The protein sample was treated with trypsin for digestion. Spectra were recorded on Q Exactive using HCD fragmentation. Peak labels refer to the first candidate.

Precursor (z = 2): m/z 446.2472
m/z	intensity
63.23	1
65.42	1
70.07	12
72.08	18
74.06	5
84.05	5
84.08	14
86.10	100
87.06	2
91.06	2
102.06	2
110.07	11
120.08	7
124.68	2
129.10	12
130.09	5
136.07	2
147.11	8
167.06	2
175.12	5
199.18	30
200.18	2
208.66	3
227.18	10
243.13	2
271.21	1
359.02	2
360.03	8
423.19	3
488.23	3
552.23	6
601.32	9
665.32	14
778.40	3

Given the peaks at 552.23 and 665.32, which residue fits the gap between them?
The gap comes to 113.09. The residue that fits is leucine or isoleucine (L/I), residue mass 113.08.

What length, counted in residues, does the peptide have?
Length: 7 residues.

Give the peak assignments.
- imm E-H2O, 84.05
- imm K-NH3, 84.08
- imm L/I, 86.10
- imm E, 102.06
- y1-H2O, 129.10
- y1-NH3, 130.09
- y1, 147.11
- a2, 199.18
- b2, 227.18
- int. IE, 243.13
- y3, 423.19
- y4-CH4SO, 488.23
- y4, 552.23
- y5-CH4SO, 601.32
- y5, 665.32
- y6, 778.40

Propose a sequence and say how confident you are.
1. LLIEM[Oxidation]EK, probability 99%

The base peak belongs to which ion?
Assignment for m/z 86.10: imm L/I, i.e. the immonium ion of leucine or isoleucine.